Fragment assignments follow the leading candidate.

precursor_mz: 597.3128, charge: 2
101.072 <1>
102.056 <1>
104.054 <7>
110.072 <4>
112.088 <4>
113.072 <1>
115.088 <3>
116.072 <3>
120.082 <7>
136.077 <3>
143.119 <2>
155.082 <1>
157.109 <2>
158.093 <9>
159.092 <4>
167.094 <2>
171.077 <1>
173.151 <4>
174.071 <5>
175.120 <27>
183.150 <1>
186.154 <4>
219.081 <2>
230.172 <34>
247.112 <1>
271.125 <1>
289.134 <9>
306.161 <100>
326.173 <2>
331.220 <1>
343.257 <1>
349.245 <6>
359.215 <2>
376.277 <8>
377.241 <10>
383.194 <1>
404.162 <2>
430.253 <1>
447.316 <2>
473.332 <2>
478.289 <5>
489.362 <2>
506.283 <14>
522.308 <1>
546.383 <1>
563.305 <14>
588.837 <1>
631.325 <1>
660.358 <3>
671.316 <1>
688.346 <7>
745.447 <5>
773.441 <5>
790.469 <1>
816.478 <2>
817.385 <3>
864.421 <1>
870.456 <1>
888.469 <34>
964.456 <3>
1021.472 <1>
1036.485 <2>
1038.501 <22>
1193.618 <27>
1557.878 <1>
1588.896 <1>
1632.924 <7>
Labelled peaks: y1 +R (175.120) | y2 +M (306.161) | y5 +PLD (631.325) | y6 +G (688.346) | y7 +E (817.385) | b1 +(tmt)-F (377.241) | b2 +E (506.283) | b3 +G (563.305) | b4 +P (660.358) | b5 +L (773.441) | b6 +D (888.469) | y1-H2O (157.109) | y1-NH3 (158.093) | y2-NH3 (289.134) | y3-NH3 (404.162) | y6-NH3 (671.316) | b6-H2O (870.456) | a1 (349.245) | a2 (478.289) | a5 (745.447) | precursor (1193.618) | int(GP) (155.082) | int(PLD) (326.173) | int(GPLD) (383.194) | immonium E (102.056) | immonium M (104.054) | immonium R-NH3 (112.088) | immonium F (120.082) | whole tag (230.172)
Call: (tmt)-FEGPLDMR - confident, 99%
Modifications: a TMT 6/10/11-plex tag on the N-terminus
Chemical formula: C50[13C]4H85N12[15N]O15S
Intensity explained: 76%
Bonds covered: 7 of 7
Source protein: Ribosomal RNA small subunit methyltransferase H (rsmH, Q0K6L6)
Location: 124-131
Taxon: Cupriavidus necator
Neutral mass: 1192.611 Da
Stretches of unproven order: none

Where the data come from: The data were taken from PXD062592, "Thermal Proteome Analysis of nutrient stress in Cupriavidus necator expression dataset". The specimen is from Cupriavidus necator H16. Experimental condition: strain: H16; material: cells. The proteins had been digested by trypsin. The instrument used was Q Exactive. Fragment m/z values are singly charged equivalents where a charge could be assigned, and as recorded otherwise.